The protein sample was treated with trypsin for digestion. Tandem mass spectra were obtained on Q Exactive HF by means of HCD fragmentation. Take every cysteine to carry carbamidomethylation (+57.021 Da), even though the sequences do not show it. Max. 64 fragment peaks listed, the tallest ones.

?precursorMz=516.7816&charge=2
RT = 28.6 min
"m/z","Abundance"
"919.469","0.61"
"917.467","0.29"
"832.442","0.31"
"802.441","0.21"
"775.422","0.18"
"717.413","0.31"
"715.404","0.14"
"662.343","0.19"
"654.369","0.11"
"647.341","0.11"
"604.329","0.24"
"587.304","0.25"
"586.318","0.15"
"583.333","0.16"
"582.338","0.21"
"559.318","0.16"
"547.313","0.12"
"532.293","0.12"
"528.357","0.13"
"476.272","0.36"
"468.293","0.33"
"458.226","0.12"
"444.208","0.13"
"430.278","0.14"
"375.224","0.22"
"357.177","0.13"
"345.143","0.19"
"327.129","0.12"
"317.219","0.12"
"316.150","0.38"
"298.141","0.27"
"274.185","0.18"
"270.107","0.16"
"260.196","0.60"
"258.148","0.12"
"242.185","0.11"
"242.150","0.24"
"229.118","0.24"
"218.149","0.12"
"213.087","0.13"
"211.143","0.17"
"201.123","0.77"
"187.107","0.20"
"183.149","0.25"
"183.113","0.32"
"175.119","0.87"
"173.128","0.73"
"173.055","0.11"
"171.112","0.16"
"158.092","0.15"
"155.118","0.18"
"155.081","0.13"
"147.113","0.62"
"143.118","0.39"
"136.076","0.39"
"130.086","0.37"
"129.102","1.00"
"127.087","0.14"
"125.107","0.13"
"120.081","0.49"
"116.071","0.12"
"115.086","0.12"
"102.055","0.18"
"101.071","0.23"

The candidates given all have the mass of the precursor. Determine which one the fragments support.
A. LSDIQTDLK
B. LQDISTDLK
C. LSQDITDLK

Candidate A. b and y ions with a match: 10 for A, 7 for B and 8 for C.

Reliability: high
Peak identities:
129.102 y1-H2O
201.123 b2
173.128 a2
147.113 y1
919.469 y8
260.196 y2
316.150 b3
130.086 y1-NH3
476.272 y4
183.113 b2-H2O
832.442 y7
717.413 y6
298.141 b3-H2O
587.304 y5-NH3
604.329 y5
101.071 Q immonium
375.224 y3
345.143 internal-QTD
586.318 y5-H2O
357.177 internal-DIQ
444.208 internal-SDIQ
327.129 internal-QTD-H2O
458.226 internal-DIQT
242.185 y2-H2O